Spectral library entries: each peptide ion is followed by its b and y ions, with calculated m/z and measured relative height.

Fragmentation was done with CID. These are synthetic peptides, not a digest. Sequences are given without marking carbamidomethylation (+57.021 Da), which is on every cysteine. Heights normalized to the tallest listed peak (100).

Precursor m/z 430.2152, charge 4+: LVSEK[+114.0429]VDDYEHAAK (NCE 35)
(213.1598) 7 "b2"
(336.1898) 1 "b5(2+)"
(359.6796) 3 "y6(2+)"
(385.7240) 1 "b6(2+)"
(417.1931) 4 "y7(2+)"
(474.7065) 15 "y8(2+)"
(502.5671) 100 "y12(3+)"
(524.2407) 5 "y9(2+)"
(524.5827) 3 "b13(3+)"
(535.5899) 14 "y13(3+)"
(645.3097) 3 "y10(2+)"

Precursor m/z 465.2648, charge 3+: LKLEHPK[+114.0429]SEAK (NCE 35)
(147.1128) 2 "y1"
(218.1499) 6 "y2"
(242.1863) 7 "b2"
(311.1896) 6 "b5(2+)"
(347.1925) 2 "y3"
(355.2704) 2 "b3"
(387.2112) 42 "y6(2+)"
(434.2245) 2 "y4"
(455.7407) 22 "y7(2+)"
(480.7849) 1 "b7(2+)"
(484.3130) 2 "b4"
(520.2620) 11 "y8(2+)"
(524.3009) 3 "b8(2+)"
(576.8040) 100 "y9(2+)"
(588.8222) 13 "b9(2+)"
(621.3719) 18 "b5"
(624.3408) 14 "b10(2+)"
(640.8515) 19 "y10(2+)"
(676.3624) 1 "y5"
(773.4152) 11 "y6"

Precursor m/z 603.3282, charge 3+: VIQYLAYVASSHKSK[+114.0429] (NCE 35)
(213.1598) 9 "b2"
(261.1557) 1 "y1"
(341.2183) 6 "b3"
(394.2065) 2 "y6(2+)"
(429.7250) 1 "y7(2+)"
(476.2827) 2 "y3"
(479.2592) 3 "y8(2+)"
(504.2816) 2 "b4"
(560.7909) 4 "y9(2+)"
(596.3094) 9 "y10(2+)"
(617.3657) 2 "b5"
(652.8515) 12 "y11(2+)"
(688.4028) 2 "b6"
(730.8984) 1 "b13(2+)"
(734.3832) 28 "y12(2+)"
(787.4057) 2 "y6"
(798.4125) 100 "y13(2+)"
(854.9545) 5 "y14(2+)"

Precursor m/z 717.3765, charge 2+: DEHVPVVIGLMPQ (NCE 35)
(244.1292) 43 "y2"
(245.0768) 3 "b2"
(375.1697) 15 "y3"
(382.1357) 1 "b3"
(473.7533) 1 "b9(2+)"
(481.2041) 6 "b4"
(530.2953) 4 "b10(2+)"
(545.2752) 8 "y5"
(595.8156) 4 "b11(2+)"
(644.3419) 5 "b12(2+)"
(658.3593) 9 "y6"
(659.8630) 4 "y12(2+)"
(677.3253) 5 "b6"
(757.4277) 3 "y7"
(776.3937) 9 "b7"
(889.4778) 24 "b8"
(946.4993) 3 "b9"
(953.5488) 4 "y9"
(1059.5834) 26 "b10"
(1190.6238) 100 "b11"

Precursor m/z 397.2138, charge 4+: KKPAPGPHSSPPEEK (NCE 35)
(129.1022) 13 "b2(2+)"
(147.1128) 7 "y1"
(257.1972) 13 "b2"
(271.8292) 13 "b8(3+)"
(276.1554) 87 "y2"
(300.1554) 100 "y5(2+)"
(300.8398) 33 "b9(3+)"
(329.8505) 47 "b10(3+)"
(343.6714) 7 "y6(2+)"
(362.2014) 13 "b11(3+)"
(387.1874) 27 "y7(2+)"
(387.8560) 33 "y11(3+)"
(405.1980) 13 "y3"
(407.2401) 27 "b8(2+)"
(425.2871) 13 "b4"
(437.5666) 60 "b13(3+)"
(443.8860) 13 "y13(3+)"
(480.5808) 13 "b14(3+)"
(486.5843) 53 "y14(3+)"
(494.2722) 73 "b10(2+)"
(502.2508) 80 "y4"
(504.2433) 20 "y9(2+)"
(532.7540) 27 "y10(2+)"
(542.7985) 40 "b11(2+)"
(581.2804) 47 "y11(2+)"
(599.3035) 87 "y5"
(655.8462) 13 "b13(2+)"
(686.3356) 7 "y6"

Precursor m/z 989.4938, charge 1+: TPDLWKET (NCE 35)
(314.1347) 3 "b3"
(377.2031) 13 "y3"
(427.2187) 14 "b4"
(563.2824) 14 "y4"
(613.2980) 54 "b5"
(676.3665) 20 "y5"
(741.3930) 54 "b6"
(791.3934) 29 "y6"
(870.4356) 100 "b7"
(888.4462) 7 "y7"

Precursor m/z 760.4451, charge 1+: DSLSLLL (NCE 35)
(245.1860) 2 "y2"
(316.1503) 2 "b3"
(358.2700) 4 "y3"
(403.1823) 2 "b4"
(445.3021) 3 "y4"
(516.2664) 17 "b5"
(558.3861) 4 "y5"
(629.3505) 100 "b6"
(645.4182) 8 "y6"

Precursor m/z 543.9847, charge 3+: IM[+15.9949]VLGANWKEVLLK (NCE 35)
(187.1441) 5 "y3(2+)"
(260.1969) 11 "y2"
(261.1267) 100 "b2"
(301.1996) 2 "y5(2+)"
(360.1952) 8 "b3"
(365.2471) 2 "y6(2+)"
(373.2809) 11 "y3"
(458.2867) 1 "y7(2+)"
(472.3493) 25 "y4"
(473.2792) 18 "b4"
(515.2811) 40 "b9(2+)"
(530.3007) 38 "b5"
(550.8268) 58 "y9(2+)"
(579.3375) 9 "y10(2+)"
(579.8024) 10 "b10(2+)"
(601.3920) 50 "y5"
(629.3367) 5 "b11(2+)"
(635.8795) 13 "y11(2+)"
(685.8787) 51 "b12(2+)"
(715.3807) 8 "b7"
(742.4207) 14 "b13(2+)"
(758.9315) 26 "y13(2+)"
(901.4600) 2 "b8"
(1029.6091) 3 "y8"
(1157.6677) 2 "y10"
(1158.5975) 2 "b10"

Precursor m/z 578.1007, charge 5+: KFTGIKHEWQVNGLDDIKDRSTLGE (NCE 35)
(205.0819) 1 "y2"
(377.2183) 7 "b3"
(389.1905) 2 "y7(2+)"
(434.2398) 2 "b4"
(453.2380) 29 "y8(2+)"
(454.5684) 2 "y12(3+)"
(471.2638) 3 "b8(2+)"
(473.5756) 1 "y13(3+)"
(506.2457) 2 "y5"
(509.7800) 67 "y9(2+)"
(511.5899) 3 "y14(3+)"
(544.6127) 4 "y15(3+)"
(547.3239) 6 "b5"
(564.3035) 5 "b9(2+)"
(585.3055) 2 "b15(3+)"
(587.2989) 2 "y16(3+)"
(623.6478) 29 "b16(3+)"
(624.8069) 41 "y11(2+)"
(628.3328) 13 "b10(2+)"
(649.3253) 5 "y17(3+)"
(661.3425) 1 "b17(3+)"
(662.3468) 5 "y6"
(675.4188) 2 "b6"
(677.8669) 12 "b11(2+)"
(681.3490) 8 "y12(2+)"
(692.3395) 3 "y18(3+)"
(704.0408) 1 "b18(3+)"
(709.8597) 29 "y13(2+)"
(734.8884) 4 "b12(2+)"
(738.0258) 1 "y19(3+)"
(763.3992) 10 "b13(2+)"
(766.8812) 100 "y14(2+)"
(777.3737) 3 "y7"
(794.4169) 2 "b20(3+)"
(816.4154) 28 "y15(2+)"
(818.4188) 6 "y21(3+)"
(819.9412) 2 "b14(2+)"
(880.4447) 4 "y16(2+)"
(934.9681) 2 "b16(2+)"